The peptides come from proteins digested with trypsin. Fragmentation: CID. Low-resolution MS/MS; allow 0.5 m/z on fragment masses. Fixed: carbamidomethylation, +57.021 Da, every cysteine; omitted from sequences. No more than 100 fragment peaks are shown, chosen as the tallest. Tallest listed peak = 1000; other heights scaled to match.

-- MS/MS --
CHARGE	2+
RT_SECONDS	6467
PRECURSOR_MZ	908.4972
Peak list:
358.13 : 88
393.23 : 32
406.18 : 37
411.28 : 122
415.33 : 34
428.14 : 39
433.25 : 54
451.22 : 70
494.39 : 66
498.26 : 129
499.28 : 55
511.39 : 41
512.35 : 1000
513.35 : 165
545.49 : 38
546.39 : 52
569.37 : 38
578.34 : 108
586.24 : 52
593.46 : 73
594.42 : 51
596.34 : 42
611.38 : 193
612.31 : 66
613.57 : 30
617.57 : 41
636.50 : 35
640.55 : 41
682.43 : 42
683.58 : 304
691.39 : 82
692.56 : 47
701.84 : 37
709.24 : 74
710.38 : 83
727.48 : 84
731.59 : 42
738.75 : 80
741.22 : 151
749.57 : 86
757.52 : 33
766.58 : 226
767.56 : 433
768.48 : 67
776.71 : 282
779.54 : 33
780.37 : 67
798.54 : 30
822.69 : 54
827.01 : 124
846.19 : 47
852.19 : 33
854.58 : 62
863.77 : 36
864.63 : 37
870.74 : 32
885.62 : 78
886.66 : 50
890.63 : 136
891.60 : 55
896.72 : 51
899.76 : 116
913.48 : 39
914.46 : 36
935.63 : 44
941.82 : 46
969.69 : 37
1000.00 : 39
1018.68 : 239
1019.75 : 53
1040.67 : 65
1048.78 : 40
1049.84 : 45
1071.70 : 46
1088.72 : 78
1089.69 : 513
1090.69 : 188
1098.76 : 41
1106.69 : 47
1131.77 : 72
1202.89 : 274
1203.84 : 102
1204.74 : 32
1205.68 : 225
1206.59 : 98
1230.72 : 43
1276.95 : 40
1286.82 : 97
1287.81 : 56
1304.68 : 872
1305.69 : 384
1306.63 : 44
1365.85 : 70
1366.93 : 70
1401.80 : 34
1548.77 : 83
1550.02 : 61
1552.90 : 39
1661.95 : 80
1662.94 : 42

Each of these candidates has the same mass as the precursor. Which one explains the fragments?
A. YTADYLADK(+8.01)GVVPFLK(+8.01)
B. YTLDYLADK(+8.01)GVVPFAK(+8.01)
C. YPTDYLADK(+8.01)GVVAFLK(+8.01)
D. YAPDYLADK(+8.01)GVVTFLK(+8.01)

A

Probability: 0.99
Assigned peaks: 415.33 (y3) | 433.25 (b4-H2O) | 451.22 (b4) | 494.39 (y4-H2O) | 512.35 (y4) | 513.35 (y4 iso1) | 586.24 (a5) | 593.46 (y5-H2O) | 596.34 (b5-H2O) | 611.38 (y5) | 612.31 (y5 iso1) | 683.58 (y12²⁺) | 710.38 (y6 or b6-NH3) | 727.48 (b6) | 741.22 (y13²⁺) | 749.57 (y7-H2O) | 767.56 (y7) | 768.48 (y7 iso1) | 776.71 (y14²⁺) | 780.37 (b7-H2O) | 798.54 (b7) | 827.01 (y15²⁺) | 899.76 (precursor-H2O²⁺) | 913.48 (b8) | 1018.68 (y9) | 1019.75 (y9 iso1) | 1071.70 (y10-H2O) | 1089.69 (y10) | 1090.69 (y10 iso1) | 1106.69 (b10) | 1202.89 (y11) | 1203.84 (y11 iso1) | 1205.68 (b11) | 1206.59 (b11 iso1) | 1286.82 (b12-H2O) | 1304.68 (b12) | 1305.69 (b12 iso1) | 1365.85 (y12) | 1366.93 (y12 iso1) | 1401.80 (b13) | 1548.77 (b14) | 1661.95 (b15) | 1662.94 (b15 iso1)